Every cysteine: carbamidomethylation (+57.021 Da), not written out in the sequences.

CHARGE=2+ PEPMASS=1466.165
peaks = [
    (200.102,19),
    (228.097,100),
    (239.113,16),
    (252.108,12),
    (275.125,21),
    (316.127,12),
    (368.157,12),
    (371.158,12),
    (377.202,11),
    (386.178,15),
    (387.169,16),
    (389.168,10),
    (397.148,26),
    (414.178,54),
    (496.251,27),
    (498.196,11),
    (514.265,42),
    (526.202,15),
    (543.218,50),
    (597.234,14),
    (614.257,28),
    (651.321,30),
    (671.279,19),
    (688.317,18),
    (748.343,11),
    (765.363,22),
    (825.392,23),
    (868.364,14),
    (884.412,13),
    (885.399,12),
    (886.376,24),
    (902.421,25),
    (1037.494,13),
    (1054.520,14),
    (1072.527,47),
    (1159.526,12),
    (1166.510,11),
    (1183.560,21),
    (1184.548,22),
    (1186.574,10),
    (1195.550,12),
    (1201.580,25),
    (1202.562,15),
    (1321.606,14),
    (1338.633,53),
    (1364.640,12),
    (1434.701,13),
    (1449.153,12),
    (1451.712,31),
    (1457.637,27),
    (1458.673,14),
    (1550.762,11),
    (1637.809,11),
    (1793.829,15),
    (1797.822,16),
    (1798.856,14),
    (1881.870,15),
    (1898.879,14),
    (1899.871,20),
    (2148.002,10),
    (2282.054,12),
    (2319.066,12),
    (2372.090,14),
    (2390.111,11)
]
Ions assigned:
200.102: a2+
228.097: b2+
239.113: int HT
252.108: int HN
275.125: int HH
316.127: int WE
368.157: int HTE
377.202: y3+
386.178: a3+
389.168: int HNH
397.148: b3-NH3+
414.178: b3+
496.251: y4-H2O+
514.265: y4+
543.218: b4+
597.234: b5-NH3+
614.257: b5+
651.321: y5+
671.279: b6+
748.343: y6-NH3+
765.363: y6+
868.364: b8-H2O+
884.412: y7-H2O+
885.399: y7-NH3+
886.376: b8+
902.421: y7+
1054.520: y9-H2O+
1072.527: y9+
1159.526: y20++
1183.560: y10-H2O+
1184.548: y10-NH3+
1201.580: y10+
1321.606: y11-NH3+
1338.633: y11+
1434.701: y12-NH3+
1451.712: y12+
1457.637: precursor-NH3++
1550.762: y13+
1637.809: y14+
1797.822: y15+
1881.870: y16-NH3+
1898.879: y16+
1899.871: y16+ 13C
2372.090: y21-NH3+
Peptide candidates: {"(+26.02)-SNWEAGNTFTCSVLHEGLHNHHTEK": 0.90}
Modifications: an acetaldehyde adduct on the N-terminus
Calculated mass: 2930.3154 Da
Bond coverage: 19 of 24
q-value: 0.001
Measured neutral mass: 2930.315 Da
Order taken from the database: S1-N2, N7-T8, G17-L18, T23-K25

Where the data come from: Digestion: trypsin. Acquired on Q Exactive with HCD.